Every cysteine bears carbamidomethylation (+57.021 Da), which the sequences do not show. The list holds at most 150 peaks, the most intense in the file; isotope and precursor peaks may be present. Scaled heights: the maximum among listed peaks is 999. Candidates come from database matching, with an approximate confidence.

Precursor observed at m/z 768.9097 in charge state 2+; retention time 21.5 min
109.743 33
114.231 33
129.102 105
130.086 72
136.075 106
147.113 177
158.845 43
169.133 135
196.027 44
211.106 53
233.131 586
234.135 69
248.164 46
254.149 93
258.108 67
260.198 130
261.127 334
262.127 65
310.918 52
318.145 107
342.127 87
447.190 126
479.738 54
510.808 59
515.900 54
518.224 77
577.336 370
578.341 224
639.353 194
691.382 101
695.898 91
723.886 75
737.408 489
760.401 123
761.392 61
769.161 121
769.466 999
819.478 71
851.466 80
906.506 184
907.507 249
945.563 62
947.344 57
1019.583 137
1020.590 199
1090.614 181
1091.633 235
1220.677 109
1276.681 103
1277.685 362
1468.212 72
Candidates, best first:
- M(ox)LGEALSKNPGYIK [0.99]
PTMs: oxidation on M1
Calculated mass: 1535.8018 Da
Precursor mass error: +2.0 ppm
Matched intensity: 46%
Cleavages seen: 10 of 13
Source protein: Prohibitin-2 (PHB2, Q99623)
Location: 237-250
Peak assignments: 129.10 (y1-18), 130.09 (y1-17), 136.08 (imm Y), 147.11 (y1), 233.13 (a2), 234.14 (a2 isotope), 254.15 (b3-64), 258.11 (int GEA), 260.20 (y2), 261.13 (b2), 318.15 (b3), 447.19 (b4), 518.22 (b5), 577.34 (y5), 578.34 (y5 isotope), 691.38 (y6), 760.40 (precursor-17^2+), 819.48 (y7), 906.51 (y8), 1019.58 (y9), 1090.61 (y10), 1276.68 (y12)

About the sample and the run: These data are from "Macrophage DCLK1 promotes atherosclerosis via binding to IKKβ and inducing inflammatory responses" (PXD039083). Sample source (organism): Homo sapiens. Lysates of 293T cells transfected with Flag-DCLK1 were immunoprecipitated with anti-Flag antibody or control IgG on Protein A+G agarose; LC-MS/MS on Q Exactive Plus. Sample details: strain: HEK293T; material: cell lysate immunoprecipitate; genotype: Flag-DCLK1 overexpression; extract: co-immunoprecipitation. Protease: trypsin. Data were collected with HCD fragmentation on Q Exactive Plus.